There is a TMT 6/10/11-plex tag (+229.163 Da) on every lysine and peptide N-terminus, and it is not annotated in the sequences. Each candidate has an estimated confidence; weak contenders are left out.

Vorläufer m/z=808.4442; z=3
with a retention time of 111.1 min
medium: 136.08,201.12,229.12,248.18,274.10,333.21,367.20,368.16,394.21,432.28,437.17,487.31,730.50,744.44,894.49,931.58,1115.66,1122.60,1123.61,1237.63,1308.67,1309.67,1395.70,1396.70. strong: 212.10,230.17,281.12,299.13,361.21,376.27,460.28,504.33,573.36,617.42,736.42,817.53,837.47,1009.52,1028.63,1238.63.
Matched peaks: y1 +K (376.27), y2 +Q (504.33), y3 +L (617.42), y4 +I (730.50), y5 +S (817.53), y6 +N (931.58), y7 +P (1028.63), y8 +S (1115.66), b1 +M (361.21), b2 +V (460.28), b3 +I (573.36), b4 +Y (736.42), b5 +T (837.47), b6 +G (894.49), b7 +D (1009.52), b8 +I (1122.60), b9 +D (1237.63), b10 +A (1308.67), b11 +S (1395.70), y2-NH3 (487.31), a1 (333.21), a2 (432.28), internal-SI (201.12), internal-PN (212.10), internal-DI (229.12), internal-TGD (274.10), internal-SPN-H2O (281.12), internal-SPN (299.13), internal-YTGD (437.17), Imm-Y (136.08), intact tag (230.17), b8 isotope (1123.61), b9 isotope (1238.63), b10 isotope (1309.67), b11 isotope (1396.70)
Proposed peptides:
1. MVIYTGDIDASPNSILQK	0.99
Mods: only the fixed ones | Formula: C102[13C]8H181N23[15N]2O33S | Error: -3.1 ppm | Share of listed intensity explained: 96% | Cleavages seen: 17 of 17 | Source protein: GDP-Man:Man(3)GlcNAc(2)-PP-Dol alpha-1,2-mannosyltransferase (Alg11, Q9VP06) | Residues: 79-96 | Neutral mass: 2422.311 Da | Order not fixed by the main ion series: none

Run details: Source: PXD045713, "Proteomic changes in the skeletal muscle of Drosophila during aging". The sample is from Drosophila melanogaster. Sample conditions: run type: fraction series; strain: w1118; material: thorax (skeletal muscle), male; mixed conditions: age 1 week and 8 weeks; fraction: 2. enzyme=trypsin. MS instrument: Orbitrap Fusion | fragmentation: HCD.